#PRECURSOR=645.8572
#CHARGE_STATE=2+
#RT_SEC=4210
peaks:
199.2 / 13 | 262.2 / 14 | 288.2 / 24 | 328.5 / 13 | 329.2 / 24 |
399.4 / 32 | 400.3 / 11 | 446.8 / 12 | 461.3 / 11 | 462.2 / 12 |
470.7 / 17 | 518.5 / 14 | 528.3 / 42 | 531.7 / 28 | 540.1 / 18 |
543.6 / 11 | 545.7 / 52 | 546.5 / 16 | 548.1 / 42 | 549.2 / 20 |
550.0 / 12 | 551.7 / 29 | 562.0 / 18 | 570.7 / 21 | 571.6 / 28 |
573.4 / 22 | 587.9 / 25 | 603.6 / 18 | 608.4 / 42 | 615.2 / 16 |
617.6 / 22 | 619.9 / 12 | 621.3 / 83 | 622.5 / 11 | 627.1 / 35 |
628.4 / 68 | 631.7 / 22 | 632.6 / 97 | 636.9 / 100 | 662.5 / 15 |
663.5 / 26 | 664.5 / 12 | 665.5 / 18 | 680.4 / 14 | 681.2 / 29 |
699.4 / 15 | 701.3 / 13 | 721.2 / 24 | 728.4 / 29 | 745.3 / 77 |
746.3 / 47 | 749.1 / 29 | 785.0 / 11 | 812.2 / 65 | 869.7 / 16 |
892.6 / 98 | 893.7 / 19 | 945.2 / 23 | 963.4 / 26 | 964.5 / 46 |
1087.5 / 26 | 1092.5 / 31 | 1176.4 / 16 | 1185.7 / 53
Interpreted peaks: 636.9 prec-18(2+); 892.6 y8; 632.6 y6; 745.3 y7; 528.3 b5-18 or y5-17; 399.4 b4; 1092.5 y10; 728.4 b7-18 or y7-17; 963.4 y9; 893.7 y8 iso1; 262.2 y2; 199.2 b2; 446.8 y8(2+); 400.3 b4 iso1
Ranking:
#1 PTEAFISGLLDK 99%
Molecular formula: C59H95N13O19
Mass error: +10.2 ppm
Intensity explained: 32%
Backbone bonds with an ion: 6 of 11

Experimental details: Sample origin: Homo sapiens. Sample conditions: strain: ABC-1; material: cells; health: lung adenocarcinoma. Digestion was done with trypsin. Measured on LTQ Orbitrap (CID). The fragment scans are low resolution (about ±0.5 m/z).